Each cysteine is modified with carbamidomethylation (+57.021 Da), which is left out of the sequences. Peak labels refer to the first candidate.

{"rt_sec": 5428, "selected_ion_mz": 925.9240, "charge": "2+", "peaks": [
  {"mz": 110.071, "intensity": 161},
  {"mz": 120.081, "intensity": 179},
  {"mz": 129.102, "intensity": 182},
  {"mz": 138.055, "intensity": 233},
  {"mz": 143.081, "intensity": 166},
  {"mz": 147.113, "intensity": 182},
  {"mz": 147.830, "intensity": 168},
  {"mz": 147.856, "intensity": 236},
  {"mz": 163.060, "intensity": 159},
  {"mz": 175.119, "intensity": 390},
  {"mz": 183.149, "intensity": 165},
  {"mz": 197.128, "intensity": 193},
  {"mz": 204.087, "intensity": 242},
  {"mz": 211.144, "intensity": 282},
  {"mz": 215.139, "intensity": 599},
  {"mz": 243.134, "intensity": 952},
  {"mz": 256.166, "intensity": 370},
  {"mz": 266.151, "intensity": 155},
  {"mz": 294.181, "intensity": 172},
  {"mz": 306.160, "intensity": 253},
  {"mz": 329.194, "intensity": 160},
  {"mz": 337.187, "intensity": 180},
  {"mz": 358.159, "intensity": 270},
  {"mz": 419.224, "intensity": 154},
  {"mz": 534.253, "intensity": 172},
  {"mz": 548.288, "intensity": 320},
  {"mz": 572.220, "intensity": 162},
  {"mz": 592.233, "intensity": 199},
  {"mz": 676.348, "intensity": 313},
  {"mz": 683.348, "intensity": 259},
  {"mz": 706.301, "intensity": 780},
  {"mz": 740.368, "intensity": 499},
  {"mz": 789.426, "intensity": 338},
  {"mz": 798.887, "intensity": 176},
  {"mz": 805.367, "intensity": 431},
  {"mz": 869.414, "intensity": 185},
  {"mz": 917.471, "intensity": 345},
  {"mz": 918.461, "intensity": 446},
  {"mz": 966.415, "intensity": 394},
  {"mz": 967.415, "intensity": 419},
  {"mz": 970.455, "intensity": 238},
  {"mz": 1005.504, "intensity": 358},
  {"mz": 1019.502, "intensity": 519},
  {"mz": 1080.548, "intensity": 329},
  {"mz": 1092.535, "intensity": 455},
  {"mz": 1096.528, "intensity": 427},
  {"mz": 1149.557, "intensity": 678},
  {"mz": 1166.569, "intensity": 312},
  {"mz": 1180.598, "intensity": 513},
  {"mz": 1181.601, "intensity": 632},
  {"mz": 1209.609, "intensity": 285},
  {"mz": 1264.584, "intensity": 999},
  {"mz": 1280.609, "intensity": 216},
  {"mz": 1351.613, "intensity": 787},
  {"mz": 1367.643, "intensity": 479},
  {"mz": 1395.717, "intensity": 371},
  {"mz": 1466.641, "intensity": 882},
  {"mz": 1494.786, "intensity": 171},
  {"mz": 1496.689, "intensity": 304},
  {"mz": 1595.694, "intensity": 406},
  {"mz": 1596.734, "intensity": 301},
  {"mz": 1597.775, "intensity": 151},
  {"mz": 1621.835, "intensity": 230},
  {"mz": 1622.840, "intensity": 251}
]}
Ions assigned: 143.081 -> b2 | 175.119 -> y1 | 256.166 -> b3 | 306.160 -> y2 | 358.159 -> int(LED) | 548.288 -> y4 | 676.348 -> y5 | 789.426 -> y6 | 1005.504 -> y8 | 1092.535 -> y9 | 1149.557 -> y10 | 1264.584 -> y11 | 1351.613 -> y12 | 1466.641 -> y13 | 1595.694 -> y14
Peptide: AALEDSN[+0.9840]GSSELQEIMR (prob. 0.99)
Modifications: deamidation on N7
Theoretical neutral mass: 1849.8364 Da
Bonds covered: 13 of 16
Species: Mus musculus
Neutral mass: 1849.833 Da

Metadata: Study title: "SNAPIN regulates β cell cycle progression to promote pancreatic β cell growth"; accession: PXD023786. The sample material stems from Mus musculus. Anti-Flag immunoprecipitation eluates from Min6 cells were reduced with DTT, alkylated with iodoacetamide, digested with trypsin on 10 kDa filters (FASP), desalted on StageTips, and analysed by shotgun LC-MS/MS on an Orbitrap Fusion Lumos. Experimental condition: strain: Min6; material: pancreatic beta cell line cells; treatment: anti-Flag pull-down; extract: Flag immunoprecipitation eluate. The proteins underwent trypsin digestion. Fragmentation was carried out by HCD, with Orbitrap Fusion Lumos as the instrument.